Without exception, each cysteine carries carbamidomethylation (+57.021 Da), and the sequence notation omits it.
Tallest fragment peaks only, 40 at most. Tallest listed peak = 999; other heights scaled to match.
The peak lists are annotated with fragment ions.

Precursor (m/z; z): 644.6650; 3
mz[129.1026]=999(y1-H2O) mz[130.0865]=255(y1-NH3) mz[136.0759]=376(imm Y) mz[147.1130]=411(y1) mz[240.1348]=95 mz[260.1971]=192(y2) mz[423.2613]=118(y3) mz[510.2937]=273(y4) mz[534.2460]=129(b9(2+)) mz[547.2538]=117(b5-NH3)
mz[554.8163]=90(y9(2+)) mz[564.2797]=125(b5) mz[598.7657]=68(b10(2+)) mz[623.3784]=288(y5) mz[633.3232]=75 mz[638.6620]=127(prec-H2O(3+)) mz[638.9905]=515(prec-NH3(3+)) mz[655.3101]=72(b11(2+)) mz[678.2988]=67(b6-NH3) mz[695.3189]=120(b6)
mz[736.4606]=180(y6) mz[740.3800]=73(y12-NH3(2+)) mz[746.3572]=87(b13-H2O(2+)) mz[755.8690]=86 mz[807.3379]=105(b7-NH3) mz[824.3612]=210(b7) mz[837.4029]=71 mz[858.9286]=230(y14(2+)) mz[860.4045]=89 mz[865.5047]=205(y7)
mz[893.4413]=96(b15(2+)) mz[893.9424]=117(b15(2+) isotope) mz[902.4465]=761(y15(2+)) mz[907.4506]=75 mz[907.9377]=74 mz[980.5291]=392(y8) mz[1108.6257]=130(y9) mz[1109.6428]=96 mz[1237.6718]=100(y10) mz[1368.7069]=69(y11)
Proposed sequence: KSGYQMEKDELLSYIK
Match probability: 99%
Competing matches: none
Modified residues: none | Calculated mass: 1930.9710 Da | Error: +1.1 ppm | Explained intensity: 91% | Protein match: CCA tRNA nucleotidyltransferase 1, mitochondrial (TRNT1, Q96Q11) | Position in protein: 417-432 | Species: Homo sapiens | Observed mass: 1930.973 Da | Order taken from the database: G3-Q5

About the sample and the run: This one is from Homo sapiens. Protease for the digest: trypsin. Ion dissociation was performed by HCD.